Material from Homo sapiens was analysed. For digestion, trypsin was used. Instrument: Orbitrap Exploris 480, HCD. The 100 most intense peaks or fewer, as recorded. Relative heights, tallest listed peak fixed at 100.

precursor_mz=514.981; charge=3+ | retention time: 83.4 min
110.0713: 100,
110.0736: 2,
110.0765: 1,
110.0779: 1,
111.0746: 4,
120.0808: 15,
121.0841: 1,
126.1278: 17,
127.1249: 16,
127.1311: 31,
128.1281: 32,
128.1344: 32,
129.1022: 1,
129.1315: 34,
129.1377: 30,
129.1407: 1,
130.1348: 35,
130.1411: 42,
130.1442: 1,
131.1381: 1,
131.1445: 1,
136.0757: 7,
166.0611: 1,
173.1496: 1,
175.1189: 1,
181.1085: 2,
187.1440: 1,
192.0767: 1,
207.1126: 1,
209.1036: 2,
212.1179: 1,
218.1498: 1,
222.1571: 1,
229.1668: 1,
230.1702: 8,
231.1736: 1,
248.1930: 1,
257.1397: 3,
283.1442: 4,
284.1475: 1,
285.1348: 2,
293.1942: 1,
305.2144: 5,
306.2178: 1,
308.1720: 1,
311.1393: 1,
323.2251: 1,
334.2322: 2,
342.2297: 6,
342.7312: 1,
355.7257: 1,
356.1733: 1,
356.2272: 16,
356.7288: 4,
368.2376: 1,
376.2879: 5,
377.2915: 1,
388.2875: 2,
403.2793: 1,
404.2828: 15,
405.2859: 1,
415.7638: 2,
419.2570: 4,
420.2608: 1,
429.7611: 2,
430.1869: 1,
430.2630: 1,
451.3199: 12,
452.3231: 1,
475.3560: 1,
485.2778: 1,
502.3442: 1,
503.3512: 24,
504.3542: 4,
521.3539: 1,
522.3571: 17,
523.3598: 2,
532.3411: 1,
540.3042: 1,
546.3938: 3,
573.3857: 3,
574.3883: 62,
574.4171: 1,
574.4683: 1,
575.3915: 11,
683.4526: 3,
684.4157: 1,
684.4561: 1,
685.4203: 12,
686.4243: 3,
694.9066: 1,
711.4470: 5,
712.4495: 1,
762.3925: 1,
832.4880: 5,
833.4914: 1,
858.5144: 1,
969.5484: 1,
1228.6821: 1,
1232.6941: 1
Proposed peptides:
1) (+304.21)-VVAHFYAK(+304.21): 0.99
Molecular formula: C62[13C]14H117N13[15N]4O16 | Matched intensity: 92% | Protein match: U8 snoRNA-decapping enzyme (NUDT16, Q96DE0) | Protein's organism: Homo sapiens | Observed mass: 1541.921 Da | Order taken from the database: none
Explained peaks:
451.3199  y1+
522.3571  y2+
685.4203  y3+
832.4880  y4+
969.5484  y5+
485.2778  y5++
404.2828  b1+
503.3512  b2+
574.3883  b3+
711.4470  b4+
356.2272  b4++
858.5144  b5+
429.7611  b5++
376.2879  a1+
475.3560  a2+
546.3938  a3+
683.4526  a4+
181.1085  AH-CO internal
209.1036  AH internal
257.1397  HF-CO internal
283.1442  FY-CO internal
285.1348  HF internal
308.1720  VAH internal
311.1393  FY internal
356.1733  AHF internal
110.0713  immonium H
120.0808  immonium F
136.0757  immonium Y
305.2144  intact tag
126.1278  reporter ion
127.1249  reporter ion
127.1311  reporter ion
128.1281  reporter ion
128.1344  reporter ion
129.1315  reporter ion
129.1377  reporter ion
129.1407  reporter ion
130.1348  reporter ion
130.1411  reporter ion
130.1442  reporter ion
131.1381  reporter ion
131.1445  reporter ion
121.0841  immonium F 13C
284.1475  FY-CO internal 13C
306.2178  intact tag 13C
356.7288  b4++ 13C
377.2915  a1+ 13C
405.2859  b1+ 13C
430.2630  b5++ 13C
452.3231  y1+ 13C
504.3542  b2+ 13C
523.3598  y2+ 13C
575.3915  b3+ 13C
684.4561  a4+ 13C
686.4243  y3+ 13C
712.4495  b4+ 13C
833.4914  y4+ 13C